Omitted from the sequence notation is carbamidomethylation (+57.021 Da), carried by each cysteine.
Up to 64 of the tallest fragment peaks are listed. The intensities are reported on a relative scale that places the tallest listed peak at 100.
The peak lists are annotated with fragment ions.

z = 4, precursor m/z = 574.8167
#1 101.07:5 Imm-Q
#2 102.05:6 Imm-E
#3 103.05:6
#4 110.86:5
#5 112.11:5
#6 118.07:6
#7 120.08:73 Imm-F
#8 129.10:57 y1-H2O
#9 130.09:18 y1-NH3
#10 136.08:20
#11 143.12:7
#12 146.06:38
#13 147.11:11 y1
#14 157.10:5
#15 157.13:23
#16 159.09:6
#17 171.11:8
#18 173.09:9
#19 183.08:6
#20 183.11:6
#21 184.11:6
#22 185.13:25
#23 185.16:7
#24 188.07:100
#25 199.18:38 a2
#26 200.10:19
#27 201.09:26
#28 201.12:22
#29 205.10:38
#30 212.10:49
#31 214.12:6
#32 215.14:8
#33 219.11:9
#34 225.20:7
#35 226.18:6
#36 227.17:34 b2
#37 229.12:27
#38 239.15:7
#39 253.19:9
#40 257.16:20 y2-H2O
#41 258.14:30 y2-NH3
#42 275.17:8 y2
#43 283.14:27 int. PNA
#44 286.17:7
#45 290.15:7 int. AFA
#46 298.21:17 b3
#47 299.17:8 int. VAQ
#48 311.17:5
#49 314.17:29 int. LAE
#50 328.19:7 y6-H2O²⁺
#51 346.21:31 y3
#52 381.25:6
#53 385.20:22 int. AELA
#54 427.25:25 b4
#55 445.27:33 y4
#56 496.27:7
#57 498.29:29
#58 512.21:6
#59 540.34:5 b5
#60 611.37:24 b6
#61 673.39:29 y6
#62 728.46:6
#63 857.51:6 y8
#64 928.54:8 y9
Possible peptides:
1) ILAELAVNDPNAFAALVEVAQK (0.99)
PTMs: none | Chemical formula: C104H170N26O32 | Theoretical neutral mass: 2295.2474 Da | Intensity explained: 50% | Bond coverage: 12 of 21 | Taxon: Streptomyces coelicolor | Measured neutral mass: 2295.238 Da | Order taken from the database: V7-F13, A15-L16, V17-E18

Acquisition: The sample originates from Streptomyces coelicolor A3(2). Recorded for this sample: strain: A3(2); material: 70S ribosome fraction; genotype: wild type; treatment: untreated. The peptides come from proteins digested with trypsin. Tandem mass spectra were obtained on Q Exactive by means of HCD fragmentation.